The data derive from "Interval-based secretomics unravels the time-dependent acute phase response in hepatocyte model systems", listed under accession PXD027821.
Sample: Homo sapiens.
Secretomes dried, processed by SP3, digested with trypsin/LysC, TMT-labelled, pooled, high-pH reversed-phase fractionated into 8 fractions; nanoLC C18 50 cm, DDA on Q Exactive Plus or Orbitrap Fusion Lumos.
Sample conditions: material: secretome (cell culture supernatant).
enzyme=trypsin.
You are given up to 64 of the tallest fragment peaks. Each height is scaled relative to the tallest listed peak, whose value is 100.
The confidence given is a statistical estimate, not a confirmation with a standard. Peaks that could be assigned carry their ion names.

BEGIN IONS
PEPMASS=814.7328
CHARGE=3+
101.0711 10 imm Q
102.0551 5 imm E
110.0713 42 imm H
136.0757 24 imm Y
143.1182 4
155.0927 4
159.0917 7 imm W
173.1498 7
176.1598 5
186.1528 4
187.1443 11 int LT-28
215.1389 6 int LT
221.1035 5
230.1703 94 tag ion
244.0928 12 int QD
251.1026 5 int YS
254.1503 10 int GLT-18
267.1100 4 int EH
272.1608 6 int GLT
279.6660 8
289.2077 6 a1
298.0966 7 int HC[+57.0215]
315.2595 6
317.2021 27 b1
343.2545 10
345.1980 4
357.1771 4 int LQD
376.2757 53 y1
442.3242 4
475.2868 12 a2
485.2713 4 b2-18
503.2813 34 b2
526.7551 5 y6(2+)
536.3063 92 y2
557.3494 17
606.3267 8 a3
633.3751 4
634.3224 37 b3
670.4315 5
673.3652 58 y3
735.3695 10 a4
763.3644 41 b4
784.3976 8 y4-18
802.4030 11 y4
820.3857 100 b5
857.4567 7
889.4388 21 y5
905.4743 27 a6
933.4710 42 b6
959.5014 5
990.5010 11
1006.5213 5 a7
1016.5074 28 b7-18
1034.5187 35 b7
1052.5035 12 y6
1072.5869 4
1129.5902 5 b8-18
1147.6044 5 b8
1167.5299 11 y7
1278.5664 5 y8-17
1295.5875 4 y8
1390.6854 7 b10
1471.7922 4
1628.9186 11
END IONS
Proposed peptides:
#1 [+229.1629]-SWMEGLTLQDYSEHC[+57.0215]K[+229.1629] - very high, 99%
Mods: a TMT 6/10/11-plex tag on the N-terminus, carbamidomethylation on C15 and a TMT 6/10/11-plex tag on K16 | Monoisotopic mass: 2441.1761 Da | Error: +0.2 ppm | Matched intensity: 88% | From protein: 26S proteasome non-ATPase regulatory subunit 14 (PSMD14, O00487) | Protein positions: 224-239